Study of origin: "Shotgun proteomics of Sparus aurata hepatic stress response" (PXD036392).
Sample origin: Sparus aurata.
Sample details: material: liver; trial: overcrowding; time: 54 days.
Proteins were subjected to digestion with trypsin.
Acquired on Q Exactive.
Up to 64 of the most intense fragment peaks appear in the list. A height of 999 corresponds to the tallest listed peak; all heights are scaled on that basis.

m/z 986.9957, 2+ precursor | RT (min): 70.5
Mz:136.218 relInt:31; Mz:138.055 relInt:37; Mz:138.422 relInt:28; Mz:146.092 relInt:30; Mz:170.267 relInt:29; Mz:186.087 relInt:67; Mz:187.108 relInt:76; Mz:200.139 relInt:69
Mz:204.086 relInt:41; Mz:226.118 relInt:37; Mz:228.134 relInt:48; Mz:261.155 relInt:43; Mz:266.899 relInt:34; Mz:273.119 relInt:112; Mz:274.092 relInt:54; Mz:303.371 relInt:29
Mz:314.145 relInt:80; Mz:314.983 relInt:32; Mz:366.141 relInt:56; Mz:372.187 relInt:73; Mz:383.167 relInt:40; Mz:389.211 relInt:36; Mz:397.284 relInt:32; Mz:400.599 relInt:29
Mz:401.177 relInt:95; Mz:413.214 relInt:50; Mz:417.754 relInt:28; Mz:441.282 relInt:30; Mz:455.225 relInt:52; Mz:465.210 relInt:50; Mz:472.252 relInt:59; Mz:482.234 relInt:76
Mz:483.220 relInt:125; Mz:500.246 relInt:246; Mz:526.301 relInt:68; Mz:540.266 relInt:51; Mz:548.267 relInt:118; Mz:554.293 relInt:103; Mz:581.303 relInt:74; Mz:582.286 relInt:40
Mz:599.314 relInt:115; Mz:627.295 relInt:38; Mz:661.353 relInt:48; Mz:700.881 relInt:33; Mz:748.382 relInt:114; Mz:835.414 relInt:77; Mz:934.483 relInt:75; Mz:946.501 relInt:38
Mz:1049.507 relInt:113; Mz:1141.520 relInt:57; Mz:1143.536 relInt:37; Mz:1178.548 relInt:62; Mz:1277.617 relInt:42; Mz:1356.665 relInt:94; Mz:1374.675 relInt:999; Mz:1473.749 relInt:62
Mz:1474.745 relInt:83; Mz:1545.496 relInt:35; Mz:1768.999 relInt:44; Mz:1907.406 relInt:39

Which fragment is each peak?
- y5, 548.27
- y6, 661.35
- y7, 748.38
- y8, 835.41
- y9, 934.48
- y10, 1049.51
- y11, 1178.55
- y12, 1277.62
- y13, 1374.68
- y14, 1473.75
- b2, 187.11
- b4, 372.19
- b5, 500.25
- b6, 599.31
- y2-H2O, 200.14
- y13-H2O, 1356.67
- b3-H2O, 226.12
- b5-H2O, 482.23
- b5-NH3, 483.22
- b6-H2O, 581.30
- b6-NH3, 582.29
- a5, 472.25
- int(GQ), 186.09
- int(QV), 228.13
- int(SGQ), 273.12
- int(GQQ), 314.15
- int(SGQQ), 401.18
- int(GQQV), 413.21
- int(PVEDV), 540.27
- int(PVEDVS), 627.30
- y14 M+1, 1474.75

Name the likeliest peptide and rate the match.
VSGQQVPVEDVSSLSDQAK, probability 99%

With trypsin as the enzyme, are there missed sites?
No missed cleavages.

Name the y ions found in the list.
y5, y6, y7, y8, y9, y10, y11, y12, y13 and y14.

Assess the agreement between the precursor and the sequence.
By calculation the m/z is 986.9947, which means an error of +1.0 ppm.